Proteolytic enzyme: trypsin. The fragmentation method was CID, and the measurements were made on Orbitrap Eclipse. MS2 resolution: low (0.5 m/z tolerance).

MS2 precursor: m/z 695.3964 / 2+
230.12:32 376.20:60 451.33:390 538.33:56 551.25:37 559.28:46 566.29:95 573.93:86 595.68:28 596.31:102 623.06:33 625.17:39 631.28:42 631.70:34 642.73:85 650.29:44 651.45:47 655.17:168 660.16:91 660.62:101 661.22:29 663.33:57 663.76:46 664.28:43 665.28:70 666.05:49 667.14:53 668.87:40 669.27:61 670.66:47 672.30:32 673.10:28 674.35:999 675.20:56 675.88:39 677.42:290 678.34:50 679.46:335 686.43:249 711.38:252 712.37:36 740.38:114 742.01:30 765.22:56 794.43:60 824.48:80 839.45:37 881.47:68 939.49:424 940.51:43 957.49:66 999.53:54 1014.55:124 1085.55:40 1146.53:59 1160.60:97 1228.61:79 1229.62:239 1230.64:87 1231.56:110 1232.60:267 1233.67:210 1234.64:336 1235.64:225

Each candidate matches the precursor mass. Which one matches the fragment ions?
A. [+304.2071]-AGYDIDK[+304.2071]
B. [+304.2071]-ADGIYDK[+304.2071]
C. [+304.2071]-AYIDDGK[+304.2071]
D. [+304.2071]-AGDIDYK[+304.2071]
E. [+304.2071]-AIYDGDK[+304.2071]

Candidate A. Matched b and y fragment ions: 11 for A, 7 for B, 5 for C, 6 for D and 7 for E.

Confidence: 0.99
Ion assignments:
376.20 → b1
451.33 → y1
566.29 → y2
596.31 → b3
679.46 → y3
686.43 → prec-H2O^2+
711.38 → b4
712.37 → b4 isotope
794.43 → y4
824.48 → b5
939.49 → b6
957.49 → y5
1014.55 → y6